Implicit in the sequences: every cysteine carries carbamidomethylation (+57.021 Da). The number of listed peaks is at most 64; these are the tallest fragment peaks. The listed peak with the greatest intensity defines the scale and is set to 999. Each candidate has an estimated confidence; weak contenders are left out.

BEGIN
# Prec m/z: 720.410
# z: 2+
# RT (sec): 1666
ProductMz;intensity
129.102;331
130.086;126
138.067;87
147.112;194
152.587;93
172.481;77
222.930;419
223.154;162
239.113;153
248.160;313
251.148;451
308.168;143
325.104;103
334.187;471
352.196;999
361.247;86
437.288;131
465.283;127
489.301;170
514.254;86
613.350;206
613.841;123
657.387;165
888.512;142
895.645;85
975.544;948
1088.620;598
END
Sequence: ITHLSGVKDQLTK
Confidence in the match: near certain, 99%
Next best: none close
Modifications: none | Intensity explained: 80% | Protein's organism: Mus musculus | Order not fixed by the main ion series: I1-T2, G6-D9
Interpreted peaks:
147.112  y1
248.160  y2
361.247  y3
489.301  y4
888.512  y8
975.544  y9
1088.620  y10
613.350  y11^2+
352.196  b3
465.283  b4
129.102  y1-H2O
130.086  y1-NH3
334.187  b3-H2O
437.288  a4
223.154  internal-HL-CO
239.113  internal-TH
251.148  internal-HL

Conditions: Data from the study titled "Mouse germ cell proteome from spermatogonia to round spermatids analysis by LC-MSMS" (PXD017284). The sample was sourced from Mus musculus. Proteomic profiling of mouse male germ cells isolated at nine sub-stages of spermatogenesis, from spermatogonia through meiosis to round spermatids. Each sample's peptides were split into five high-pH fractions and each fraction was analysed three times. Recorded for this sample: material: male germ cells; fraction: fraction 5. For digestion, trypsin was used. Fragmentation was carried out by HCD, with Q Exactive HF as the instrument.